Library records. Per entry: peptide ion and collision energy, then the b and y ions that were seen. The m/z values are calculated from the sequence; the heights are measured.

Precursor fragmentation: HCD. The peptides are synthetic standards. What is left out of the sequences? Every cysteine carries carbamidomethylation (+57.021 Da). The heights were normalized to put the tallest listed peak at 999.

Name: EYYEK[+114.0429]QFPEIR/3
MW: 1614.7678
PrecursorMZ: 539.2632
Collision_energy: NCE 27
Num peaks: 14
175.1190 30 y1
257.6528 220 y4++
288.2030 120 y2
293.1132 100 b2
331.1870 40 y5++
417.2456 60 y3
514.2984 999 y4
516.2853 70 y7++
580.8066 20 y8++
661.3668 200 y5
662.3382 120 y9++
789.4254 50 y6
827.3570 20 b5
955.4156 20 b6

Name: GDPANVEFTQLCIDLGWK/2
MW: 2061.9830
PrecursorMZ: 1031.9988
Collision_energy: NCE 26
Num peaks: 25
147.1128 73 y1
270.1085 59 b3
333.1921 59 y2
341.1456 88 b4
390.2136 206 y3
455.1885 206 b5
503.2976 147 y4
554.2569 691 b6
618.3246 191 y5
683.2995 279 b7
731.4086 103 y6
830.3679 220 b8
891.4393 353 y7
931.4156 103 b9
945.9745 999 y16++
1004.5234 353 y8
1059.4741 88 b10
1132.5819 235 y9
1172.5582 103 b11
1233.6296 426 y10
1380.6980 441 y11
1445.6730 29 b13
1509.7406 500 y12
1608.8091 132 y13
1722.8519 59 y14

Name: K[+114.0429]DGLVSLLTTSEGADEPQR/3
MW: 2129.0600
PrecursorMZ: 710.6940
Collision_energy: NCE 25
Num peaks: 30
175.1190 90 y1
358.1721 40 b2
400.2303 360 y3
414.2347 50 b7++
470.7767 90 b8++
494.7202 50 y9++
521.3006 120 b9++
528.2776 120 b4
529.2729 310 y4
545.2440 30 y10++
595.7678 60 y11++
627.3461 190 b5
644.2998 360 y5
652.3099 30 y12++
679.8618 30 b12++
708.3724 40 b13++
708.8519 30 y13++
714.3781 130 b6
715.3369 240 y6
772.3584 999 y7
801.9021 40 y15++
827.4622 350 b7
901.4010 310 y8
940.5462 240 b8
944.4683 50 y18++
988.4330 360 y9
1041.5939 100 b9
1089.4807 200 y10
1142.6416 40 b10
1190.5284 150 y11

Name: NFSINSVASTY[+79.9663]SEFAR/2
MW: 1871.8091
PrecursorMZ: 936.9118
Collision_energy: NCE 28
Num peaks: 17
175.1190 130 y1
246.1561 30 y2
262.1186 460 b2
349.1506 170 b3
393.2245 80 y3
522.2671 20 y4
609.2991 80 y5
663.3097 20 b6
852.3287 100 y6
953.3765 170 y7
1040.4084 589 y8
1111.4456 999 y9
1210.5140 260 y10
1297.5460 270 y11
1411.5890 430 y12
1524.6730 80 y13
1611.7051 80 y14